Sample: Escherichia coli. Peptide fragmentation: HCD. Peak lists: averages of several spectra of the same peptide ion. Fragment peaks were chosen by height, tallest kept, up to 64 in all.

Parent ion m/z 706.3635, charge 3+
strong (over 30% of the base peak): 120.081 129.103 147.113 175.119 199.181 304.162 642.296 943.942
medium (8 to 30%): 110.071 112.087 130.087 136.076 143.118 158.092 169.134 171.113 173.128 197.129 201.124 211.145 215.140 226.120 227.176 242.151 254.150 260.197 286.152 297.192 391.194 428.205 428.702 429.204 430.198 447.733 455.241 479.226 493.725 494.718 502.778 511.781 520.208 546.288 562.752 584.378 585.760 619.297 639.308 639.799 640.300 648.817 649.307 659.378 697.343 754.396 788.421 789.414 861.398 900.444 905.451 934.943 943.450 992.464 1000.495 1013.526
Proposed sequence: ILSAF(no2)IGDEIPQEILEER
Conf.: 90%
Modified residues: nitration on F5
Elemental formula: C93H149N23O33
Matched intensity: 32%
Backbone bonds with an ion: 7 of 17
Protein match: Threonine synthase (thrC, P00934)
Position in protein: 58-75
Organism: Escherichia coli
Order taken from the database: S3-I10, P11-Q12, L15-E16
Identified fragments:
175.119 y1
304.162 y2
546.288 y4
659.378 y5
788.421 y6
1013.526 y8
227.176 b2
158.092 y1-NH3
286.152 y2-H2O
199.181 a2
112.087 imm. R-NH3
120.081 imm. F
789.414 y6 isotope